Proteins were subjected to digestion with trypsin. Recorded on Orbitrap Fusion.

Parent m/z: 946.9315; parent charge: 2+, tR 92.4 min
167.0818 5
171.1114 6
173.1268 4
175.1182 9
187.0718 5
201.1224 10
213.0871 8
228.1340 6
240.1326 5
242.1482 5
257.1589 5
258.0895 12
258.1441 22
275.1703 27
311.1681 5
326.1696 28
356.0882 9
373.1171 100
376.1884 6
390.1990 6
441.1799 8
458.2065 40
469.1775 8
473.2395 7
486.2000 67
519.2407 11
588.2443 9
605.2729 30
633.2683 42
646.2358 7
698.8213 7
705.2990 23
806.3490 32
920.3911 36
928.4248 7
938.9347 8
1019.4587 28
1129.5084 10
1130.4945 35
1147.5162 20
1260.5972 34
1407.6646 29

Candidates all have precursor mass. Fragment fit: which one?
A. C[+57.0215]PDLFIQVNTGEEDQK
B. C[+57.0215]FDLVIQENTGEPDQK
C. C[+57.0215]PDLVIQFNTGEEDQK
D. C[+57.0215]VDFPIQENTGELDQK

(A)
Tally of matched b and y ions: 14 for A, 2 for B, 10 for C and 2 for D.

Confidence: good, 90%
Interpreted peaks:
  275.1703 y_2
  390.1990 y_3
  519.2407 y_4
  705.2990 y_6
  806.3490 y_7
  920.3911 y_8
  1019.4587 y_9
  1147.5162 y_10
  1260.5972 y_11
  1407.6646 y_12
  258.0895 b_2
  373.1171 b_3
  486.2000 b_4
  633.2683 b_5
  257.1589 y_2-H2O
  258.1441 y_2-NH3
  1129.5084 y_10-H2O
  1130.4945 y_10-NH3
  458.2065 a_4
  605.2729 a_5
  187.0718 GE internal
  213.0871 PD internal
  228.1340 QV internal
  242.1482 IQ internal
  326.1696 PDL internal
  473.2395 PDLF internal